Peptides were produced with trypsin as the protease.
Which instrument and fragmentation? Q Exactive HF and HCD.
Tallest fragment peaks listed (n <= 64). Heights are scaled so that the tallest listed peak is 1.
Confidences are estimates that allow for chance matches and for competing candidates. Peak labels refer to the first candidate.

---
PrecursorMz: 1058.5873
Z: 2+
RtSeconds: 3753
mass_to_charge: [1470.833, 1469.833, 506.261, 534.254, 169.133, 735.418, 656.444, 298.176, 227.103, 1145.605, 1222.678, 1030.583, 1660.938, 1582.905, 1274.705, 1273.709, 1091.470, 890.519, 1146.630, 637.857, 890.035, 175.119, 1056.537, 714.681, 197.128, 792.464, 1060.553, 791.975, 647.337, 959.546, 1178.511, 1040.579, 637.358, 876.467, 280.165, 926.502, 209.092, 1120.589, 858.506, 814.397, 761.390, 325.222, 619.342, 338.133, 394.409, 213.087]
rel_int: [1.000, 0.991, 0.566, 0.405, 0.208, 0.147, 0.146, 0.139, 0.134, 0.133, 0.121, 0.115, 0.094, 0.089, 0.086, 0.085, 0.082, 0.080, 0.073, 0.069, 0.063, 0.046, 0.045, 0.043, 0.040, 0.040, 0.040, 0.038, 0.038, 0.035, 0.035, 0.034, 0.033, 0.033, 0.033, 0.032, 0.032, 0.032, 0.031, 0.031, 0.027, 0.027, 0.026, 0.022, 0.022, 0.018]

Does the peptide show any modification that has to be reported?
Yes - cyclisation to pyroglutamate on the N-terminus.

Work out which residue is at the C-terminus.
Arginine (R)

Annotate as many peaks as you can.
175.119 y(1)+ +R, 656.444 y(6)+, 858.506 y(8)+ +SD, 959.546 y(9)+ +T, 1030.583 y(10)+ +A, 1145.605 y(11)+ +D, 1273.709 y(12)+ +K, 637.358 y(12)++, 1469.833 y(14)+ +PV, 735.418 y(14)++, 1582.905 y(15)+ +I, 791.975 y(15)++, 890.035 y(17)++ +PV, 209.092 b(2)+ +[-17.0265]-QP, 338.133 b(3)+ +E, 534.254 b(5)+ +PV, 647.337 b(6)+ +I, 506.261 a(5)+, 619.342 a(6)+, 169.133 PV-CO internal, 197.128 PV internal, 227.103 PE internal, 325.222 PVK internal, 1274.705 y(12)+ iso1, 1470.833 y(14)+ iso1

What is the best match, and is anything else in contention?
* [-17.0265]-QPEPVIPVKDATSDLAIIAR - very strong, 99%

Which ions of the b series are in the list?
b2, b3, b5 and b6.

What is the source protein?
Pre-mRNA-splicing factor ATP-dependent RNA helicase PRP16 (DHX38, Q92620), residues 426 to 445.